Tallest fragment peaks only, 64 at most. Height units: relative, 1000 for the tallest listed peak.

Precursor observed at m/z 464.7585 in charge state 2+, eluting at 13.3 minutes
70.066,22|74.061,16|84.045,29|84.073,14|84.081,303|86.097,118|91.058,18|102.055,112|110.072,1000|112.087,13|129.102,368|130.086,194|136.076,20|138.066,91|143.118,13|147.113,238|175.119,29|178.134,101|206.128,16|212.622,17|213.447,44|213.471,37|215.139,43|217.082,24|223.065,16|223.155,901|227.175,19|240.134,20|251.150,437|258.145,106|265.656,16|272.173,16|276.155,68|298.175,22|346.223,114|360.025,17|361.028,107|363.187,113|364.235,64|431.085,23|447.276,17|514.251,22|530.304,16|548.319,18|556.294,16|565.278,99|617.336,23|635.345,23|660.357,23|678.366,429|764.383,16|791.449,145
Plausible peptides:
1. HIITTSEK (prob. 99%)
Mods: none | Molecular formula: C40H69N11O14 | Theoretical neutral mass: 927.5025 Da | Intensity explained: 87%
Fragment ions: imm. H (110.072); a2 (223.155); b2 (251.150); y6 (678.366); y1-H2O (129.102); imm. K-NH3 (84.081); y1 (147.113); y1-NH3 (130.086); y7 (791.449); imm. L/I (86.097); b3-H2O (346.223); y3 (363.187); imm. E (102.055); y2-H2O (258.145); y5 (565.278); y2 (276.155); b3 (364.235); int(IT) (215.139); imm. E-H2O (84.045); int(SE) (217.082); y6-H2O (660.357); b6-H2O (635.345); int(II) (227.175); b5-H2O (548.319); b4-H2O (447.276); imm. T (74.061)

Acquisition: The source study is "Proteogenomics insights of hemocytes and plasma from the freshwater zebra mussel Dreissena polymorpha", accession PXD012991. The specimen is from Dreissena polymorpha. Digest: trypsin. Recorded on Q Exactive.